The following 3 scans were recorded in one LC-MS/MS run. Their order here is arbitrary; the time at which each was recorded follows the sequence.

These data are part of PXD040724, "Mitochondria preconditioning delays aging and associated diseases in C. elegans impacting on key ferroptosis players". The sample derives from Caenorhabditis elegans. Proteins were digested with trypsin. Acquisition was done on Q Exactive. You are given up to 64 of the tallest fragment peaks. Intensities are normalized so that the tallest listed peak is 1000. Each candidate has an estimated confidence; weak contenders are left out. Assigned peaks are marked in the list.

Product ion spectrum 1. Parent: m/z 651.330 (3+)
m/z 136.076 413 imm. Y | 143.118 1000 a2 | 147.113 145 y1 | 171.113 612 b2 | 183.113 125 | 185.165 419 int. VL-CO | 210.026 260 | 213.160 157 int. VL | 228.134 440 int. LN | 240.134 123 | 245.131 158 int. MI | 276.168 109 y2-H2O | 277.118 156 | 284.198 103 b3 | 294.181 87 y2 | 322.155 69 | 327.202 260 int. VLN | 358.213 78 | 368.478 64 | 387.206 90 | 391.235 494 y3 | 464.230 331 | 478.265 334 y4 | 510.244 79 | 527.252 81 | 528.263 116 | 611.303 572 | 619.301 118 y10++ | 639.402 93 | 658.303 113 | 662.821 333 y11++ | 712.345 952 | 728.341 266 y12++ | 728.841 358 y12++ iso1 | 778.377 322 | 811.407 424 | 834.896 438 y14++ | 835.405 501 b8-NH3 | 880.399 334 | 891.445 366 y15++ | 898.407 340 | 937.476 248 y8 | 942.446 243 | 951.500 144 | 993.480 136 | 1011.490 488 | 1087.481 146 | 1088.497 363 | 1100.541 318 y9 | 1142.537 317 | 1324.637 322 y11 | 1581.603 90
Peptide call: AVLNVMSHYQSMISPFK
Probability correct: 0.99
Other possibilities: none
RT: 124.5 min

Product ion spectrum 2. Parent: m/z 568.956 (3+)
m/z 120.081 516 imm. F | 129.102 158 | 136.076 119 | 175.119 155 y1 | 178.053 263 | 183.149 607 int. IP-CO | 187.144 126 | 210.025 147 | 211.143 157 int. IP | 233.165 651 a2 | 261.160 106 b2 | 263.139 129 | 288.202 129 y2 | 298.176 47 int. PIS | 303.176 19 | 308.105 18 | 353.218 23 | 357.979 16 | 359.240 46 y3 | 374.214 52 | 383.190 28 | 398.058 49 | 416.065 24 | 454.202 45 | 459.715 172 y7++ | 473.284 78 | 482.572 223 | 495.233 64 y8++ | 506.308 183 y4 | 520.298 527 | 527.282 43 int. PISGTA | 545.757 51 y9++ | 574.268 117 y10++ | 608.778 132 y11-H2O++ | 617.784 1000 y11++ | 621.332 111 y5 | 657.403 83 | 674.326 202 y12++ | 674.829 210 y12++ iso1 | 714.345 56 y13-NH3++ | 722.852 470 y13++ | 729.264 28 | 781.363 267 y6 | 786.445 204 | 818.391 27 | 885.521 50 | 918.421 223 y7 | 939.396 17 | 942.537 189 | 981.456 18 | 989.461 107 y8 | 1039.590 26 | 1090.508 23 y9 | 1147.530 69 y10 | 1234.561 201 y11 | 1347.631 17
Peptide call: FIPISGTAHC[Carbamidomethyl]DFAIR
Probability correct: 0.99
Other possibilities: none
Likely also present: VPGVEALVAGAR (2+), giving y3 303.176, b4 353.218, y4 374.214, y5 473.284, y7 657.403, y8 786.445, y10 942.537, y11 1039.590
RT: 92.4 min

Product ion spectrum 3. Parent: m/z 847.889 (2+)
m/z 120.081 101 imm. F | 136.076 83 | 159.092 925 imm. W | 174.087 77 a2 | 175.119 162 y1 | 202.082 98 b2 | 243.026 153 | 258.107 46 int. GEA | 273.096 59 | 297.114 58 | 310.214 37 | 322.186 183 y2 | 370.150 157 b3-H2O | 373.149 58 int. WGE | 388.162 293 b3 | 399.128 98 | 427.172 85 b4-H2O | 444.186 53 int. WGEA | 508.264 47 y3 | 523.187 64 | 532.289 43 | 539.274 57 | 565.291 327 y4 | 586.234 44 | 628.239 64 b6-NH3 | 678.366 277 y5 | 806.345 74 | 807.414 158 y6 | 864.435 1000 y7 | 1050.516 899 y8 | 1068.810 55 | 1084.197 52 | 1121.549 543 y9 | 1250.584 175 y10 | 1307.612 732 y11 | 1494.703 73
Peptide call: NSWGEAWGELGWFR
Probability correct: 0.99
Other possibilities: none
RT: 165.2 min